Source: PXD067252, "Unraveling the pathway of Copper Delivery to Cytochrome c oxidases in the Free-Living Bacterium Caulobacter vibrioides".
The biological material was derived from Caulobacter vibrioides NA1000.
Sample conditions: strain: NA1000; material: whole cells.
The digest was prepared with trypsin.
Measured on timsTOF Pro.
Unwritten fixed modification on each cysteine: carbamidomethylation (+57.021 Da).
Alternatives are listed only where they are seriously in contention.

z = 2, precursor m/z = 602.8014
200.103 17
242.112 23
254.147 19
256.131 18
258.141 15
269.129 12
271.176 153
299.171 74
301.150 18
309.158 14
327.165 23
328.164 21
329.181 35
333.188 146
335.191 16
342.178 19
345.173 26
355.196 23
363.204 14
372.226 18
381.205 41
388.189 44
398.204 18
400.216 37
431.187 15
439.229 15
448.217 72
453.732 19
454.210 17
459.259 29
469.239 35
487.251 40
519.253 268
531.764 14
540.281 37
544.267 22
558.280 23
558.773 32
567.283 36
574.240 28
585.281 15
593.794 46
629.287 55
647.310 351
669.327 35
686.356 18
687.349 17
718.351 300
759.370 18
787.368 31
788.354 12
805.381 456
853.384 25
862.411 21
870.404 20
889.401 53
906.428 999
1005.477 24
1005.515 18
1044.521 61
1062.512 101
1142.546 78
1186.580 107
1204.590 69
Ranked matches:
- AAGVTSAQADASR	confident, 99%
Mods: none | Formula: C47H81N17O20 | Calculated monoisotopic mass: 1203.5844 Da | Precursor mass error: +3.2 ppm | Matched intensity: 81% | Backbone bonds with an ion: 10 of 12 | Protein's organism: Caulobacter vibrioides
Ion assignments: 333.188 [y3], 448.217 [y4], 519.253 [y5], 647.310 [y6], 718.351 [y7], 805.381 [y8], 906.428 [y9], 1005.477 [y10], 1062.512 [y11], 531.764 [y11 2+], 567.283 [y12 2+], 200.103 [b3], 299.171 [b4], 400.216 [b5], 487.251 [b6], 558.280 [b7], 686.356 [b8], 431.187 [y4-NH3], 787.368 [y8-H2O], 788.354 [y8-NH3], 889.401 [y9-NH3], 1044.521 [y11-H2O], 558.773 [y12-NH3 2+], 469.239 [b6-H2O], 540.281 [b7-H2O], 669.327 [b8-NH3], 271.176 [a4], 372.226 [a5], 459.259 [a6], 593.794 [precursor-H2O 2+], 1204.590 [precursor], 329.181 [internal AGVT]